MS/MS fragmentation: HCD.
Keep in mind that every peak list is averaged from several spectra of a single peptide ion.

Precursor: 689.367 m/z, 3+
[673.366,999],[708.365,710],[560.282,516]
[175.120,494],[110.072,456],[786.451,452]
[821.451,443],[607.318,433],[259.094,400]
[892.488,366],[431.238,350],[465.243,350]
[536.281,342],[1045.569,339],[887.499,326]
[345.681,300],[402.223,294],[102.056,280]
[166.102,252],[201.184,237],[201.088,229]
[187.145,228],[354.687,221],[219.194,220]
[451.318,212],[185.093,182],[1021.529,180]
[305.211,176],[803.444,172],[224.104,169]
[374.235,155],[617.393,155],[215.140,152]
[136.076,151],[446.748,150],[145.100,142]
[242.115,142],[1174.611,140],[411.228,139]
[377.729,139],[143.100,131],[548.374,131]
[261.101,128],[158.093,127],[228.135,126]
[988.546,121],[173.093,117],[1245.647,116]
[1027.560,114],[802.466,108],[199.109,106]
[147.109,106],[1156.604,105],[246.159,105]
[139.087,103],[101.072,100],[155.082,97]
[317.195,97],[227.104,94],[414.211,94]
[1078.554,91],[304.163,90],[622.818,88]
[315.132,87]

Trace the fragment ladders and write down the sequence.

For precursor m/z 689.367 and charge 3+: neutral mass 2065.079 Da.

y ladder from the C-terminus, baseline water + proton = 19.018:
y1 175.120: +156.102 = R
y2 246.159: +71.039 = A
y3 317.195: +71.036 = A
y4 431.238: +114.043 = N
y5 560.282: +129.044 = E
y6 673.366: +113.084 = L/I
y7 786.451: +113.085 = L/I
y8 887.499: +101.048 = T
y9 988.546: +101.047 = T
y10 1045.569: +57.023 = G
y11 1174.611: +129.042 = E
y12 1245.647: +71.036 = A
From the last y ion to the whole peptide (MH+): 820.44 = a gap, not read here

b series (read from the N-terminus; start 1.007, a proton):
b? 465.243: +464.236 = a gap, perhaps C + G, after taking off the terminal +304.21
b? 536.281: +71.038 = A
b? 607.318: +71.037 = A
b? 708.365: +101.047 = T
b? 821.451: +113.086 = L/I
b? 892.488: +71.037 = A
b? 1021.529: +129.041 = E
b? 1078.554: +57.025 = G

Together the steps give <gap 464.236>AATLAEGTTLLENAAR, with each open stretch written as its mass. Mass does not tell L from I, so L stands for either.

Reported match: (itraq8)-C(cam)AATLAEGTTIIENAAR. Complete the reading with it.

- (itraq8)-C(cam): calculated 464.236, observed 464.236
The whole peptide comes to 2065.078 Da, against 2065.079 measured.

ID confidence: almost certain, 99%
Peak annotations:
mz,ion
102.06,imm E
145.10,int. AT-CO
155.08,int. AT-H2O
158.09,y1-NH3+
173.09,int. AT
175.12,y1+
187.15,int. TL-CO
201.09,int. AE
215.14,int. TL
246.16,y2+
305.21,intact tag
315.13,int. ENA
317.20,y3+
414.21,y4-NH3+
431.24,y4+
465.24,b1+
536.28,b2+
560.28,y5+
607.32,b3+
673.37,y6+
708.37,b4+
786.45,y7+
803.44,b5-H2O+
821.45,b5+
887.50,y8+
892.49,b6+
988.55,y9+
1021.53,b7+
1027.56,y10-H2O+
1045.57,y10+
1078.55,b8+
1156.60,y11-H2O+
1174.61,y11+
1245.65,y12+